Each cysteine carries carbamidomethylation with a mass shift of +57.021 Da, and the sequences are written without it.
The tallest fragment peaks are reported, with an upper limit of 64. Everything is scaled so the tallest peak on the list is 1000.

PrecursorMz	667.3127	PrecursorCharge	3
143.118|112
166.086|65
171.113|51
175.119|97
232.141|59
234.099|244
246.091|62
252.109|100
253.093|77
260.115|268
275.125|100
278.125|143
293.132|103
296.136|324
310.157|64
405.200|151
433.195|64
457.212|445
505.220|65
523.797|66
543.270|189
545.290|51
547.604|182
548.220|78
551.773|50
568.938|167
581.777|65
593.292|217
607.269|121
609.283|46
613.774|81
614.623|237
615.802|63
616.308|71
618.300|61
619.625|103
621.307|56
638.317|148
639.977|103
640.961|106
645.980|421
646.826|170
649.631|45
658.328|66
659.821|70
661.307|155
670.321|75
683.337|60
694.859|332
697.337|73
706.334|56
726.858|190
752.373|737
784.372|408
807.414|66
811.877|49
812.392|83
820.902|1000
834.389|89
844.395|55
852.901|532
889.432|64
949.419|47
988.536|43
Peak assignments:
175.119 y1+
232.141 y2+
278.125 b3-H2O+
296.136 b3+
405.200 a4+
433.195 b4+
543.270 y5-CH4SO+
548.220 b5+
551.773 b10++
568.938 y14+++
581.777 y10-CH4SO++
607.269 y5+
613.774 y10++
614.623 y15+++
615.802 b11++
616.308 b11++ isotope
638.317 y11-CH4SO++
645.980 prec-CH4SO+++
661.307 b6+
670.321 y11++
694.859 y12-CH4SO++
697.337 b12++
706.334 y6-CH4SO+
726.858 y12++
752.373 y13-CH4SO++
784.372 y13++
820.902 y14-CH4SO++
834.389 y7-CH4SO+
844.395 y14-NH3++
852.901 y14++
949.419 y8-CH4SO+
Matches:
1. GTHHDIIGRDQYPM[+15.9949]MGR (50%)
2. GTHHDIIGRDQYPMM[+15.9949]GR (45%)
The fragments leave the site open.

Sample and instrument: Source organism: Arabidopsis thaliana. Sample conditions: strain: Columbia-0; material: germinating seeds; genotype: wild type; extract: total protein, chloroform/methanol precipitation, tryptic digest. Enzyme: trypsin. MS instrument: Q Exactive HF | fragmentation: HCD.